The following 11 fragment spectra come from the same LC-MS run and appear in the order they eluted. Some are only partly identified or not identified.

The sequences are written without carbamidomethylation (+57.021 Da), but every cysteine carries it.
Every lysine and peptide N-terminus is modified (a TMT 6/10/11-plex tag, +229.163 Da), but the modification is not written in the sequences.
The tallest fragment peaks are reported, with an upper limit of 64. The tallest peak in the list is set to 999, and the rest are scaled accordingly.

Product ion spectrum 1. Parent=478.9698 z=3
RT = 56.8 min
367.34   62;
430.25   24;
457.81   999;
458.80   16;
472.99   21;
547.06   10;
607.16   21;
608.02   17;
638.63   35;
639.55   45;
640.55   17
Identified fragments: 367.34 -> b4 2+
Candidate: M[+15.9949]LRSNVLK
ID confidence: 90%
PTMs: oxidation on M1; Molecular formula: C57[13C]8H117N15[15N]2O16S; Precursor error: +5.7 ppm; Matched intensity: 5%

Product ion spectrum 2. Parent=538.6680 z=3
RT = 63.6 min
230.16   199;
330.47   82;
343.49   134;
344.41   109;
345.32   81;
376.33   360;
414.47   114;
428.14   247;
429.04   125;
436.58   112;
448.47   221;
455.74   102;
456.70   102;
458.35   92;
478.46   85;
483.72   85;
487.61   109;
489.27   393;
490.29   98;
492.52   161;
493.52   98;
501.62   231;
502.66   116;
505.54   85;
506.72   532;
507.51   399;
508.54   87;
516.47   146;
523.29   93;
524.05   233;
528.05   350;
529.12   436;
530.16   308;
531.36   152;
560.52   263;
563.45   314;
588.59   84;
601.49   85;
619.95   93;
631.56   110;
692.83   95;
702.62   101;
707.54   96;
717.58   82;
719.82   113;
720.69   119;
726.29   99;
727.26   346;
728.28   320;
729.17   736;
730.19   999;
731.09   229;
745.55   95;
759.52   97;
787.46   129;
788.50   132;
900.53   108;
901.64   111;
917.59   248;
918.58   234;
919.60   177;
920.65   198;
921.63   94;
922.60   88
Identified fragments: 376.33 -> y1, 489.27 -> y2, 490.29 -> y2 iso1, 492.52 -> b7 2+, 528.05 -> b8 2+, 560.52 -> y3, 563.45 -> b9 2+, 619.95 -> b10 2+, 631.56 -> y4, 702.62 -> y5, 759.52 -> y6
Candidate: LRPQMGAAALK
ID confidence: 99%
PTMs: only the fixed ones; Molecular formula: C66[13C]8H130N18[15N]2O17S; Precursor error: -1.9 ppm; Matched intensity: 19%

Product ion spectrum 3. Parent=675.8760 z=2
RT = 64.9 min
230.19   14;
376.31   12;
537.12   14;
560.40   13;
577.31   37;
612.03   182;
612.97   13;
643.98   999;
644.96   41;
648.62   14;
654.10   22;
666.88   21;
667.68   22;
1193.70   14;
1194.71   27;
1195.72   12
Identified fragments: 666.88 -> parent-H2O 2+, 667.68 -> parent-NH3 2+
Candidate: LM[+15.9949]M[+15.9949]GLLAGQR
ID confidence: 60%

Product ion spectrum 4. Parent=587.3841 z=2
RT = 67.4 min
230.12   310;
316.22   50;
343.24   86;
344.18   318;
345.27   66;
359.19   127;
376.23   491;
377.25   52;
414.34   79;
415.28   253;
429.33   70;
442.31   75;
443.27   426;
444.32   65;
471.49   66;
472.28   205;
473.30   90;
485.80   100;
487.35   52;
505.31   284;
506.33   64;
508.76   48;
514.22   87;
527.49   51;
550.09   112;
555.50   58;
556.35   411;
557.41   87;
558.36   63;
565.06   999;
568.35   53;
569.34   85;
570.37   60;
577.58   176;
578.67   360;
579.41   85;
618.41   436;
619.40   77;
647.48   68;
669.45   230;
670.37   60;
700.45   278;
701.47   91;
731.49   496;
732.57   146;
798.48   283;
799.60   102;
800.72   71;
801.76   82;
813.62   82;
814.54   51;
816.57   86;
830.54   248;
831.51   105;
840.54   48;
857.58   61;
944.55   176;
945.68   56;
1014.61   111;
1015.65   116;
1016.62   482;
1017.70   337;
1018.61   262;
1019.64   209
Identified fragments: 343.24 -> b1, 359.19 -> y1-NH3, 376.23 -> y1, 377.25 -> y1 iso1, 414.34 -> b2, 487.35 -> y2-H2O, 505.31 -> y2, 506.33 -> y2 iso1, 527.49 -> b3, 578.67 -> parent-H2O 2+, 647.48 -> y4, 669.45 -> b5, 670.37 -> b5 iso1, 798.48 -> b6, 799.60 -> b6 iso1
Candidate: LAIAAEK
ID confidence: 40%

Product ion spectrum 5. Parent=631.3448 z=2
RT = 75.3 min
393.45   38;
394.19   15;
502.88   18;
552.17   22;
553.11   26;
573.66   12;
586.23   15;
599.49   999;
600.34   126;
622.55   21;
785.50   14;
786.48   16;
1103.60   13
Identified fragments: 393.45 -> b1, 622.55 -> parent-H2O 2+
Candidate: YM[+15.9949]FLSSIR
ID confidence: 60%

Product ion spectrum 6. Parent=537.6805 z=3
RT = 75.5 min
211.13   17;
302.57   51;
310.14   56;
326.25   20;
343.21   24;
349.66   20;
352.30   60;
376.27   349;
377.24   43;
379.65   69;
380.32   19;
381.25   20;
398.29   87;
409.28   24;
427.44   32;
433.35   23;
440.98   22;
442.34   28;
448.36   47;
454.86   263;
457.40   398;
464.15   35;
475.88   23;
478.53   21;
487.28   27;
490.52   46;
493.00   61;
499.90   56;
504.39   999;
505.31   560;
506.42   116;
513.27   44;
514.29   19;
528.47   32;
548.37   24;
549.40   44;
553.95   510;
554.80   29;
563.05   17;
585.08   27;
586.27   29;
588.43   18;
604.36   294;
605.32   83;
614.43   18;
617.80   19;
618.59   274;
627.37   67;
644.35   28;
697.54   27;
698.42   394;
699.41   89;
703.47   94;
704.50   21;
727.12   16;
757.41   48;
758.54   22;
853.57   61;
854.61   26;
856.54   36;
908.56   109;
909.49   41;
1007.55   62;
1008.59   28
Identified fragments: 352.30 -> y4 2+, 376.27 -> y1, 377.24 -> y1 iso1, 398.29 -> b6 2+ or b2-NH3, 454.86 -> b7 2+, 457.40 -> y6 2+, 487.28 -> y2-H2O, 493.00 -> y7 2+, 504.39 -> b8 2+, 505.31 -> y2, 506.42 -> y2 iso1, 553.95 -> b9 2+, 604.36 -> y3, 605.32 -> y3 iso1, 618.59 -> b10 2+, 627.37 -> b4, 698.42 -> b5, 699.41 -> b5 iso1, 703.47 -> y4, 704.50 -> y4 iso1, 908.56 -> b7, 909.49 -> b7 iso1, 1007.55 -> b8, 1008.59 -> b8 iso1
Candidate: ANLVAPIVVEK
ID confidence: 99%
PTMs: only the fixed ones; Molecular formula: C69[13C]8H133N15[15N]2O19; Precursor error: +1.5 ppm; Matched intensity: 80%

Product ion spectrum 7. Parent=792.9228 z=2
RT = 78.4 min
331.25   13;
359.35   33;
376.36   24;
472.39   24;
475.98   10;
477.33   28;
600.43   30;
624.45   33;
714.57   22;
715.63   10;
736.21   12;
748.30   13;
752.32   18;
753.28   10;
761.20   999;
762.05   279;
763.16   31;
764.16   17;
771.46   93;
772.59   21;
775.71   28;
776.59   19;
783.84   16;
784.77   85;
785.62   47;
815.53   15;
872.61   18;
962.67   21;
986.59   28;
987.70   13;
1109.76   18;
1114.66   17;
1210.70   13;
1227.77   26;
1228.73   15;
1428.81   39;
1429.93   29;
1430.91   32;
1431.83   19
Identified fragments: 784.77 -> parent-NH3 2+
Candidate: ATM[+15.9949]TNWLLAYR
ID confidence: 30%

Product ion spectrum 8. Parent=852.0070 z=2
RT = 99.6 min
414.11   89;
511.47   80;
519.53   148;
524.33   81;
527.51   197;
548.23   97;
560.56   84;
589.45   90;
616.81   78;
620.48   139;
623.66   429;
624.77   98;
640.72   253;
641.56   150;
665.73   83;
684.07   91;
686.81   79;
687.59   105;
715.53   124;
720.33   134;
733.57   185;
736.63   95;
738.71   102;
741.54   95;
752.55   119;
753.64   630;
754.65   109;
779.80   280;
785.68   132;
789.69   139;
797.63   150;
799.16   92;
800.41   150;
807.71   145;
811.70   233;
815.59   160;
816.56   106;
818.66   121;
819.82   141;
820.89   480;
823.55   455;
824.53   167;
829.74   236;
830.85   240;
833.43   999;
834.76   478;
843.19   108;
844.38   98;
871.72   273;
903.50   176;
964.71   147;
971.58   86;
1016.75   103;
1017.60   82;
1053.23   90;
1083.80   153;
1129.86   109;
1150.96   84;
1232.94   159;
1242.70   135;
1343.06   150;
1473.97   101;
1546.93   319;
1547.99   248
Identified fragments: 519.53 -> b3, 620.48 -> b4, 687.59 -> y6, 715.53 -> b5-H2O, 733.57 -> b5, 843.19 -> parent-H2O 2+, 871.72 -> y8, 903.50 -> b7, 1016.75 -> b8, 1017.60 -> b8 iso1, 1083.80 -> y10, 1129.86 -> b9, 1242.70 -> b10, 1343.06 -> y13
Candidate: MGTTLVAILLQGTR
ID confidence: 90%
PTMs: only the fixed ones; Molecular formula: C72[13C]4H136N19[15N]O21S; Precursor error: -1.2 ppm; Matched intensity: 17%

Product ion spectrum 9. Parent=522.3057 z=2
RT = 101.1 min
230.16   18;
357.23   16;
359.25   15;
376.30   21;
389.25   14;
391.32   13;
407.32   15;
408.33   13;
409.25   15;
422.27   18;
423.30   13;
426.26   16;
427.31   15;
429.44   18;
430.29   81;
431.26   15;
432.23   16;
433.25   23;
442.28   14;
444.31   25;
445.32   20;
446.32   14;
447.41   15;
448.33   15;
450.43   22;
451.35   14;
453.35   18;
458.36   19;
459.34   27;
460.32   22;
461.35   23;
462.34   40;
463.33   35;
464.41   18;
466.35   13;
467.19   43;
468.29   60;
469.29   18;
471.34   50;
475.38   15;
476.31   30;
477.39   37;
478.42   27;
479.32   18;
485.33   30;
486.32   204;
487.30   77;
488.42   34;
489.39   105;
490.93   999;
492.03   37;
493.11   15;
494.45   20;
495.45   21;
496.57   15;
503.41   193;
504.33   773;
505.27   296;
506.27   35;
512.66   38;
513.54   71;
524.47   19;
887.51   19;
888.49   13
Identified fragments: no ion series assigned
Candidate: none found

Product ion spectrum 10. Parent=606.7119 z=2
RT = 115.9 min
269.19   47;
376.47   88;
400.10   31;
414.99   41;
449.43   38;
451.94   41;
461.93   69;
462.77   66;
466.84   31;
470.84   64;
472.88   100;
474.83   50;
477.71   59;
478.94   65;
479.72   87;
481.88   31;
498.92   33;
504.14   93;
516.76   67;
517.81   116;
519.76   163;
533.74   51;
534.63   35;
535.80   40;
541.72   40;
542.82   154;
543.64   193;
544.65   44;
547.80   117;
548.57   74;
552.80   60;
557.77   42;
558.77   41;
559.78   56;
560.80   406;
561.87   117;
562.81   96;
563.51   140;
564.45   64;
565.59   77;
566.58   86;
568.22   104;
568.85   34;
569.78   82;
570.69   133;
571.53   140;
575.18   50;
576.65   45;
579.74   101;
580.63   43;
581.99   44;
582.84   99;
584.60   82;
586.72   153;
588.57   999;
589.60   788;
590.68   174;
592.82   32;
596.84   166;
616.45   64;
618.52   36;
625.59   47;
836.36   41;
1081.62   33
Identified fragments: no ion series assigned
Candidate: no reliable match

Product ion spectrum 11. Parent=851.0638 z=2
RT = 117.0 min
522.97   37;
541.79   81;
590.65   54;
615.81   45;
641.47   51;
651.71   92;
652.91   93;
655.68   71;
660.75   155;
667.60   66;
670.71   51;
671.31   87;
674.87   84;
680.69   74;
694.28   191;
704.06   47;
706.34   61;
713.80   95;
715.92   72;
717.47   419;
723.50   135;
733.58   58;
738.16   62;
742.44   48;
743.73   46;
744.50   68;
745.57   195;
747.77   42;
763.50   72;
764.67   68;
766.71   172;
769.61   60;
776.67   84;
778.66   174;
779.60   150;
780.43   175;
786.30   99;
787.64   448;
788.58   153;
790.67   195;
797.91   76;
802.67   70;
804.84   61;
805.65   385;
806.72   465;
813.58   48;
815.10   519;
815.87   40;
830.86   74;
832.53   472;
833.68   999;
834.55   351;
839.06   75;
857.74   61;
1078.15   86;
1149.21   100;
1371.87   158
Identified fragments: no ion series assigned
Candidate: unidentified

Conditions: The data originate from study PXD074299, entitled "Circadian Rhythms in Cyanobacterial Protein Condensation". organism=Synechococcus elongatus PCC 7942 = FACHB-805. Pellet and supernatant proteins chloroform-methanol extracted, trypsin digested, TMT labelled and fractionated; nano C18 Reprosil column, 180 min ACN gradient, Orbitrap Fusion Lumos DDA top20 HCD. The sample: strain: PCC 7942; time: dusk; extract: insoluble pellet fraction. Peptides were produced with trypsin as the protease. Fragmentation: CID; instrument: Orbitrap Fusion Lumos. The fragment scans are low resolution (about ±0.5 m/z).